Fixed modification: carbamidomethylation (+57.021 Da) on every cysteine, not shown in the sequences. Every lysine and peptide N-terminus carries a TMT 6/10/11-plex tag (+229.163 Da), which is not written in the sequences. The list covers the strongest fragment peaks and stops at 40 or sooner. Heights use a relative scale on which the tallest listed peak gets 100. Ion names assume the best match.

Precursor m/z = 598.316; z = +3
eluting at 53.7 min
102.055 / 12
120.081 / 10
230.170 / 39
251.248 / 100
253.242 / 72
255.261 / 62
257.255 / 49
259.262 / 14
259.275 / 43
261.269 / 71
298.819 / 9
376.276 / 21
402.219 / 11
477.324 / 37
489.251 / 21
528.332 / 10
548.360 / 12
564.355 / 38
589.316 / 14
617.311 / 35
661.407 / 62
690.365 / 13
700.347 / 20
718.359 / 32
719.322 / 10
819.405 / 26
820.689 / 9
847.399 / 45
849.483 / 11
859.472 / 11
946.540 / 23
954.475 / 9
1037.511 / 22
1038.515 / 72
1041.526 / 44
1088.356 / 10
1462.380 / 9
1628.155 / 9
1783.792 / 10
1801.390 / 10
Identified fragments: 102.055 (imm(E)) | 230.170 (cleaved tag) | 376.276 (y1+) | 402.219 (b2+) | 477.324 (y2+) | 489.251 (b3+) | 564.355 (y3+) | 589.316 (a4+) | 617.311 (b4+) | 661.407 (y4+) | 690.365 (a5+) | 700.347 (b5-H2O+) | 718.359 (b5+) | 819.405 (a6+) | 847.399 (b6+) | 849.483 (y6+) | 946.540 (y7+)
Leading candidate: GDSQTEPTSPSTK
Estimated probability: 99%
Formula: C69[13C]8H127N17[15N]2O29 | Calculated monoisotopic mass: 1791.9256 Da | Bond coverage: 10 of 12 | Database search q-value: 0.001 | Organism: Mytilus galloprovincialis | Observed mass: 1791.926 Da

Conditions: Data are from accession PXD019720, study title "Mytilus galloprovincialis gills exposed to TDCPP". The sample was sourced from Mytilus galloprovincialis. The sample: run type: fraction series; material: gills; mixed conditions: control, solvent control (acetone) and TDCPP 10 µg/L at 7 and 28 days; extract: high pH reversed-phase peptide fraction; fraction: fraction 2. Protein digestion was performed with trypsin. The instrument in this experiment was LTQ Orbitrap Elite.